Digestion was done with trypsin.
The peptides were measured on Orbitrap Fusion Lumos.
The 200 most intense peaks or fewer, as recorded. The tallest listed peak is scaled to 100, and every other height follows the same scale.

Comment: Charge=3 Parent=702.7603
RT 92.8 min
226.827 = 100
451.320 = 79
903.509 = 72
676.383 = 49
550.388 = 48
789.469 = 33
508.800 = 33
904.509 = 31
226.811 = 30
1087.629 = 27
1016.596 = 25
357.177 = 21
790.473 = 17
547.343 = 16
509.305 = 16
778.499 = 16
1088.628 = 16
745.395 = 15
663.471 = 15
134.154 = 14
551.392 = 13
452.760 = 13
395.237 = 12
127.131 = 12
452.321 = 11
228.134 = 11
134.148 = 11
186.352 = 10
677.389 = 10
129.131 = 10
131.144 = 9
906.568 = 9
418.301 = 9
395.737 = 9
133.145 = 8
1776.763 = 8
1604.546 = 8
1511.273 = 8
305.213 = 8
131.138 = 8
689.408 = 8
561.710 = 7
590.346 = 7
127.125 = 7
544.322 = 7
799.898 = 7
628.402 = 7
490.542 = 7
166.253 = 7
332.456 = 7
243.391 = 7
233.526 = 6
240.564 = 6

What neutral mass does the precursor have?
The expression (m/z − 1.00728) × 3 evaluates to 2105.259 Da.

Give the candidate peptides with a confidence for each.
{"[TMTpro]-IEEINLAIQDLVK[TMTpro]": "near certain, 99%"}

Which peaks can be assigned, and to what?
451.320 -> y1, 903.509 -> b5, 676.383 -> b3, 550.388 -> y2, 789.469 -> b4, 904.509 -> b5 isotope, 1087.629 -> b7, 1016.596 -> b6, 357.177 -> int EIN, 790.473 -> b4 isotope, 547.343 -> b2, 778.499 -> y4, 1088.628 -> b7 isotope, 663.471 -> y3, 134.154 -> reporter ion, 551.392 -> y2 isotope, 127.131 -> reporter ion, 452.321 -> y1 isotope, 228.134 -> int IN, 134.148 -> reporter ion, 677.389 -> b3 isotope, 129.131 -> reporter ion, 131.144 -> reporter ion, 906.568 -> y5, 418.301 -> b1, 133.145 -> reporter ion, 305.213 -> tag ion, 131.138 -> reporter ion, 127.125 -> reporter ion

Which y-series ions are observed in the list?
y1, y2, y3, y4 and y5.